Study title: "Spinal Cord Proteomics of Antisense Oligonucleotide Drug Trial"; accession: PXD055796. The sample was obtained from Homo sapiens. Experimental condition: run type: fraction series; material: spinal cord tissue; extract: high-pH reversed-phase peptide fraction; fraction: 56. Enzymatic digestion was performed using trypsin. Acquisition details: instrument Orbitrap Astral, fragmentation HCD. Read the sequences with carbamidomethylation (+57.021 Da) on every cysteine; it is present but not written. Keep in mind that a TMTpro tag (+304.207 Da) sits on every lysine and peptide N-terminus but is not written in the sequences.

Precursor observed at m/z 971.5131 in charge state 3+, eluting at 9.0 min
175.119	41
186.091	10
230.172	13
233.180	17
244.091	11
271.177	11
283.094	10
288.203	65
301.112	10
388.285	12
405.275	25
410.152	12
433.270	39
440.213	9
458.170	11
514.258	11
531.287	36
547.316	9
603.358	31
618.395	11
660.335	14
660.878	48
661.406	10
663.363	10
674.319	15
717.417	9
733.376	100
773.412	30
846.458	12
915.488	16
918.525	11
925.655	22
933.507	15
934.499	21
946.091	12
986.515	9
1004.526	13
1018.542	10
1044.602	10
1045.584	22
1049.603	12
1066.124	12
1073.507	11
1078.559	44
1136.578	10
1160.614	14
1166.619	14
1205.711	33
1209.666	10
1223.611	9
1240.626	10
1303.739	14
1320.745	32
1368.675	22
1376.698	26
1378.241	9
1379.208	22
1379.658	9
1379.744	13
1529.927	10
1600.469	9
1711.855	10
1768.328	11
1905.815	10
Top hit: QNADISAMQDTIN(+0.98)KLENELR
Assignment confidence: near certain
Mods: deamidation on N13
Molecular formula: C110[13C]14H208N30[15N]4O43S
Mass error: -1.1 ppm
Source protein: Neurofilament light polypeptide (NEFL, P07196)
Taxon: Homo sapiens
Observed mass: 2911.517 Da
Ion assignments: 175.119 is y1; 244.091 is int QD; 271.177 is y2-17; 288.203 is y2; 301.112 is int NAD; 405.275 is a1; 433.270 is b1; 514.258 is y4-17; 531.287 is y4; 547.316 is b2; 603.358 is y7^2; 660.335 is y5; 660.878 is y8^2; 717.417 is y9^2; 733.376 is b4; 773.412 is y6; 846.458 is b5; 915.488 is b6-18; 933.507 is b6; 986.515 is b7-18; 1004.526 is b7; 1205.711 is y7; 1240.626 is y19^2; 1303.739 is y8-17; 1320.745 is y8